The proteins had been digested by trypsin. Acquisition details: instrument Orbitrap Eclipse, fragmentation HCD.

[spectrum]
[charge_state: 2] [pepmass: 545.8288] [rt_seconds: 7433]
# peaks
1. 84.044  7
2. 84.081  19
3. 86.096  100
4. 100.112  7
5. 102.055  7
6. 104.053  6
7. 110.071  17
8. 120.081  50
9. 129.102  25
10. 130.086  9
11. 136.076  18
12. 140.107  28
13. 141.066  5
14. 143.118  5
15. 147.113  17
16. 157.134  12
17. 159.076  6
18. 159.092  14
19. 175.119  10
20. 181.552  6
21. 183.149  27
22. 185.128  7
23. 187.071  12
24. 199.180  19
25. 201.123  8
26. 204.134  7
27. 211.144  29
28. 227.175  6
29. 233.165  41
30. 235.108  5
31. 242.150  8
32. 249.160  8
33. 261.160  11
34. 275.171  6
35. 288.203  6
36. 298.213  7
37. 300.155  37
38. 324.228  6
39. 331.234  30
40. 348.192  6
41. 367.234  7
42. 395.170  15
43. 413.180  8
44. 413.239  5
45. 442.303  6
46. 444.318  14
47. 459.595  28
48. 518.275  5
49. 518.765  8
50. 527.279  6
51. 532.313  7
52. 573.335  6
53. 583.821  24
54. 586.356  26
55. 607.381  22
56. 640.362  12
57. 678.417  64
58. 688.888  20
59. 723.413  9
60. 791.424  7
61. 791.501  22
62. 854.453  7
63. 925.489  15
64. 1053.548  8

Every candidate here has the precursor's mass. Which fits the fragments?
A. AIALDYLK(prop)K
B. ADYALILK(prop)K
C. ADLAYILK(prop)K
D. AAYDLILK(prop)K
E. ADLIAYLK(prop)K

E, namely ADLIAYLK(prop)K. b and y ions matched to peaks: 5 for A, 4 for B, 6 for C, 3 for D and 9 for E.

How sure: 90%
Annotation:
ion	m/z
y1+	147.113
y2+	331.234
y3+	444.318
y4+	607.381
y5+	678.417
y6+	791.501
b2+	187.071
b3+	300.155
b4+	413.239
y1-H2O+	129.102
y1-NH3+	130.086
a2+	159.076
internal-LIA	298.213
internal-IAY	348.192
internal-AYLK(prop)	532.313
K-NH3 immonium	84.081
L/I immonium	86.096
Y immonium	136.076